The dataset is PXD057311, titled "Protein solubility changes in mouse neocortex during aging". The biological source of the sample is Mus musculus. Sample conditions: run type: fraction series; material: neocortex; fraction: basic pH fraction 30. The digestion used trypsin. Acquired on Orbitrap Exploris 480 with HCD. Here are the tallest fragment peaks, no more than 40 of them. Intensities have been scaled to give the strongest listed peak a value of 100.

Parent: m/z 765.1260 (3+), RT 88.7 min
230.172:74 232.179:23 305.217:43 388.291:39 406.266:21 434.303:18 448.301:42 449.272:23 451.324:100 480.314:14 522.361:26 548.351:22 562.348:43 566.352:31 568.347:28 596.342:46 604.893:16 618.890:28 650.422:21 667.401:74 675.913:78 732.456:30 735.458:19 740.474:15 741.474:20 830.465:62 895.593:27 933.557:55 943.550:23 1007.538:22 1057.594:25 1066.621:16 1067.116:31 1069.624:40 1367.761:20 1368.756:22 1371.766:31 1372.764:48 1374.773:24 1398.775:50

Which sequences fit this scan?
(tmtpro)-TGK(tmtpro)PMINLYTDK(tmtpro)
Match confidence: 99%

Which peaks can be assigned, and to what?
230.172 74 n/a
232.179 23 n/a
305.217 43 whole tag
388.291 39 n/a
406.266 21 b(1)
434.303 18 n/a
448.301 42 b(3)(2+)
449.272 23 n/a
451.324 100 y(1)
480.314 14 n/a
522.361 26 n/a
548.351 22 n/a
562.348 43 b(5)(2+)
566.352 31 y(2)
568.347 28 n/a
596.342 46 n/a
604.893 16 n/a
618.890 28 b(6)(2+)
650.422 21 n/a
667.401 74 y(3)
675.913 78 b(7)(2+)
732.456 30 b(8)(2+)
735.458 19 n/a
740.474 15 n/a
741.474 20 n/a
830.465 62 y(4)
895.593 27 b(3)
933.557 55 n/a
943.550 23 y(5)
1007.538 22 n/a
1057.594 25 y(6)
1066.621 16 n/a
1067.116 31 n/a
1069.624 40 n/a
1367.761 20 n/a
1368.756 22 n/a
1371.766 31 n/a
1372.764 48 n/a
1374.773 24 n/a
1398.775 50 y(9)
Further peaks fit a co-eluting peptide: (tmtpro)-GSFPWQAK(tmtpro) (2+), giving 449.272 b(2); 522.361 y(2); 596.342 b(3); 650.422 y(3); 933.557 y(5); 1007.538 b(6)